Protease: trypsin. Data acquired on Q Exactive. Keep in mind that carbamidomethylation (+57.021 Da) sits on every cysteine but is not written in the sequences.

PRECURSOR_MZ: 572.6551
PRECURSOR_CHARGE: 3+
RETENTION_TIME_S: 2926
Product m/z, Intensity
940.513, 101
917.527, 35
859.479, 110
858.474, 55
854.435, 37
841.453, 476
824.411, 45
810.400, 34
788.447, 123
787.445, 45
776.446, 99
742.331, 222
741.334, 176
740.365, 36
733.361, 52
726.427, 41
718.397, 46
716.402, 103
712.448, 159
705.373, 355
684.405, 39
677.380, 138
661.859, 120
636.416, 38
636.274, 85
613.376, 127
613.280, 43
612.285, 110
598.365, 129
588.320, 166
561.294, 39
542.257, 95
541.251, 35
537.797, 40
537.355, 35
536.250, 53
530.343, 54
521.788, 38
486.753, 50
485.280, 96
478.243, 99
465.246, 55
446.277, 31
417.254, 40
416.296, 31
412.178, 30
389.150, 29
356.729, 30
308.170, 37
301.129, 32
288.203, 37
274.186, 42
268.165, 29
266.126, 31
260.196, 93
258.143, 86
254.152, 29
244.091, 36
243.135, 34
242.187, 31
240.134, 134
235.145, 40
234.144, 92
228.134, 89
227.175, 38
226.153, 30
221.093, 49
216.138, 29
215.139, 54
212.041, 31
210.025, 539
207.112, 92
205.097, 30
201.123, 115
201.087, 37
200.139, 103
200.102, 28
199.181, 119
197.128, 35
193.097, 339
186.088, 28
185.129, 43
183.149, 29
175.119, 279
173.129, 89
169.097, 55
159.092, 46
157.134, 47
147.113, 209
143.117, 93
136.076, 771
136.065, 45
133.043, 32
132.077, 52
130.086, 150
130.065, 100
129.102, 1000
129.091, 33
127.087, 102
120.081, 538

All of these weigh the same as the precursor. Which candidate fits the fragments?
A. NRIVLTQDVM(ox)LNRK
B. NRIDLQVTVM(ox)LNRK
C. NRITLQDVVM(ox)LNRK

NRITLQDVVM(ox)LNRK, choice C. Matches among the b and y ions: 6 for A, 6 for B and 10 for C.

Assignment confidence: very strong
Fragment assignments: {"129.102": "y1-H2O", "841.453": "b7", "147.113": "y1", "712.448": "y6-CH4SO", "130.086": "y1-NH3", "677.380": "y5", "598.365": "b5", "613.376": "y5-CH4SO", "940.513": "b8", "776.446": "y6", "485.280": "b4", "234.144": "b4-H2O²⁺", "858.474": "y7-NH3", "530.343": "y4", "824.411": "b7-NH3", "726.427": "b6", "417.254": "y3"}
Further peaks fit a co-eluting peptide: HQGFAAELAANADRLK, 3+, precursor 571.30. Ions: y2 260.196, b2 266.126, y3 416.296, b5 541.251, y6 716.402, b7 741.334, y7 787.445